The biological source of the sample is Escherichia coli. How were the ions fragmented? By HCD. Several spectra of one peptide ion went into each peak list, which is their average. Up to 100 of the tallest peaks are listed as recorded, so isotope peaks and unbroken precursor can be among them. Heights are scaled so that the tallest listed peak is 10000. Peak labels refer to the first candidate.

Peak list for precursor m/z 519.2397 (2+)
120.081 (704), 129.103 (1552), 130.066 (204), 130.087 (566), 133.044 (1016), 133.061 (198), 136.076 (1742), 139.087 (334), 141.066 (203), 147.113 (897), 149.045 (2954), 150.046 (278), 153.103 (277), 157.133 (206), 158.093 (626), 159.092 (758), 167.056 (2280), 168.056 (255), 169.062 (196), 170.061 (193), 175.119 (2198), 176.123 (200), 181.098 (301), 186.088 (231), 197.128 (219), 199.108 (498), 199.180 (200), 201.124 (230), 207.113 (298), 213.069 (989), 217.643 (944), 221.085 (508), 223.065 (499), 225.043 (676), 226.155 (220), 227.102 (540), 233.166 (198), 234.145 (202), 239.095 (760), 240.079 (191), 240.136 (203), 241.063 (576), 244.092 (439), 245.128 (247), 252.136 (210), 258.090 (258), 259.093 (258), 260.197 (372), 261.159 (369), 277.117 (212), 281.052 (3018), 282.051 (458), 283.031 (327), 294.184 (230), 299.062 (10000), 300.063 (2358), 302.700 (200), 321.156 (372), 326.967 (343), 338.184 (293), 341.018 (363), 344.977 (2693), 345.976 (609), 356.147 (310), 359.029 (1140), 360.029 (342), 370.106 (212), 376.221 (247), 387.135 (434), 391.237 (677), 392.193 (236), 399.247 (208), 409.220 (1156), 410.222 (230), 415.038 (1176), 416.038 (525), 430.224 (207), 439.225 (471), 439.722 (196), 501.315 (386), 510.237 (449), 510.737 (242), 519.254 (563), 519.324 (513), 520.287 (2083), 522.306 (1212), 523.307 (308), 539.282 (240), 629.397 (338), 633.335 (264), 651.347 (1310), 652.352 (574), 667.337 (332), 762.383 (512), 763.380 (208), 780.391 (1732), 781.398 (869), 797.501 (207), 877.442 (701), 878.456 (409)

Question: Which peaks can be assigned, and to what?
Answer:
- y1, 175.119
- y2, 338.184
- y3, 409.220
- y4, 522.306
- y5, 651.347
- y6, 780.391
- y7, 877.442
- y7++, 439.225
- b2, 258.090
- b3, 387.135
- y1-NH3, 158.093
- y2-NH3, 321.156
- y3-NH3, 392.193
- y5-H2O, 633.335
- y6-H2O, 762.383
- y7-H2O++, 430.224
- b2-H2O, 240.079
- a1, 133.044
- precursor-H2O++, 510.237
- internal PEE, 356.147
- Y immonium, 136.076
- y1 isotope, 176.123
- y3 isotope, 410.222
- y7++ isotope, 439.722
- precursor-H2O++ isotope, 510.737
- y4 isotope, 523.307
- y5 isotope, 652.352
- y6-H2O isotope, 763.380
- y6 isotope, 781.398
- y7 isotope, 878.456

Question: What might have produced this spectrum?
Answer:
1. C[+57.0215]PEEIAYR [near certain]

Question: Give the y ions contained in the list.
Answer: y1, y2, y3, y4, y5, y6 and y7.